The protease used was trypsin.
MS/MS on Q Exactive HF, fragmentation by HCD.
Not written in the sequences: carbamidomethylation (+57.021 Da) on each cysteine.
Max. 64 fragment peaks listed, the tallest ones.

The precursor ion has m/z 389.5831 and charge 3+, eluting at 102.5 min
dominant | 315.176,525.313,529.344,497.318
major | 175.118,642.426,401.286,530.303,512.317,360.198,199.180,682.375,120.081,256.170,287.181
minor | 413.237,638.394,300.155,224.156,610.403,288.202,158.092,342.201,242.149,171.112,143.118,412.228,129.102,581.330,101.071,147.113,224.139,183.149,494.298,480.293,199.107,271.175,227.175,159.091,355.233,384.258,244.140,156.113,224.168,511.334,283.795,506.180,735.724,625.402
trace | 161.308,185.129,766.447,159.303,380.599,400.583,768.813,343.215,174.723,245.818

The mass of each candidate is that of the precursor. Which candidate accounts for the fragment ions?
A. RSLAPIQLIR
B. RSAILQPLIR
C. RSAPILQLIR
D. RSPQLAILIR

C.

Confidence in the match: almost certain
Fragment assignments: imm Q at 101.071, b3 2+ at 158.092, y1 at 175.118, IL-CO internal at 199.180, IL internal at 227.175, LQ internal at 242.149, b2 at 244.140, y2-NH3 at 271.175, a3 at 287.181, y2 at 288.202, b3 at 315.176, ILQ internal at 355.233, y3-NH3 at 384.258, y3 at 401.286, b4 at 412.228, a5 at 497.318, y4-H2O at 511.334, y4-NH3 at 512.317, b5 at 525.313, y4 at 529.344, a6 at 610.403, y5-NH3 at 625.402, b6 at 638.394, y5 at 642.426